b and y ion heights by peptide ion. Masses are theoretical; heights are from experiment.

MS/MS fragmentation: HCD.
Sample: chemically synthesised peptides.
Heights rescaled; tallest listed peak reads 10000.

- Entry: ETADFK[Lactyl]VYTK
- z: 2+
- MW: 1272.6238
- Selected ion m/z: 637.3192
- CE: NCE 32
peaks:
147.11 = 7261 (y1)
231.10 = 1975 (b2)
248.16 = 4390 (y2)
355.71 = 335 (y5++)
411.22 = 10000 (y3)
417.16 = 191 (b4)
429.24 = 1149 (y6++)
510.29 = 4739 (y4)
522.27 = 848 (y8++)
564.23 = 40 (b5)
710.41 = 7627 (y5)
857.48 = 4717 (y6)
972.50 = 4348 (y7)
1043.54 = 6396 (y8)
1127.53 = 49 (b9)
1144.59 = 336 (y9)

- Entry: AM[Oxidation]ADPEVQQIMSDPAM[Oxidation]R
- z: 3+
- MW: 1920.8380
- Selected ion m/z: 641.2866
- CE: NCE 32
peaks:
175.12 = 7832 (y1)
219.08 = 3691 (b2)
245.63 = 612 (y4++)
290.12 = 1024 (b3)
393.19 = 534 (y3)
405.14 = 2383 (b4)
490.24 = 10000 (y4)
605.27 = 3787 (y5)
631.24 = 7012 (b6)
692.30 = 4546 (y6)
730.31 = 3079 (b7)
759.36 = 5312 (y13++)
816.87 = 1266 (y14++)
823.34 = 6196 (y7)
852.39 = 316 (y15++)
858.37 = 1986 (b8)
936.43 = 4158 (y8)
986.42 = 3616 (b9)
1064.49 = 1360 (y9)
1230.55 = 205 (b11)

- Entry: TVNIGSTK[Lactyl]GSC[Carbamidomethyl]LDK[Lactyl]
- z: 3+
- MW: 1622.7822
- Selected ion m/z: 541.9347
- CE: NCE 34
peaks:
110.07 = 4541 (y1++)
201.12 = 10000 (b2)
315.17 = 7373 (b3)
428.25 = 3279 (b4)
598.78 = 1943 (y10++)
1196.55 = 1263 (y10)

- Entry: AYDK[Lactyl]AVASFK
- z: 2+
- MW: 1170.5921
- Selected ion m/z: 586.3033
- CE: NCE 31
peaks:
147.11 = 4407 (y1)
235.11 = 3506 (b2)
294.18 = 3367 (y2)
350.13 = 1255 (b3)
381.21 = 3411 (y3)
411.74 = 735 (y7++)
452.25 = 4509 (y4)
469.25 = 1072 (y8++)
513.25 = 157 (b9++)
550.25 = 712 (b4)
550.78 = 673 (y9++)
551.32 = 4880 (y5)
621.29 = 464 (b5)
622.36 = 6099 (y6)
720.36 = 534 (b6)
791.39 = 137 (b7)
822.47 = 3818 (y7)
878.43 = 52 (b8)
937.50 = 10000 (y8)
1100.56 = 130 (y9)

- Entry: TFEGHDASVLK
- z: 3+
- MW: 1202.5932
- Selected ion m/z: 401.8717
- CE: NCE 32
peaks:
147.11 = 10000 (y1)
249.12 = 2510 (b2)
260.20 = 1570 (y2)
385.21 = 6108 (y7++)
413.72 = 2209 (y8++)
435.19 = 49 (b4)
446.30 = 1007 (y4)
478.25 = 4080 (y9++)
517.33 = 620 (y5)
551.78 = 3640 (y10++)
632.36 = 1697 (y6)
769.42 = 536 (y7)
826.44 = 1681 (y8)
944.41 = 55 (b9)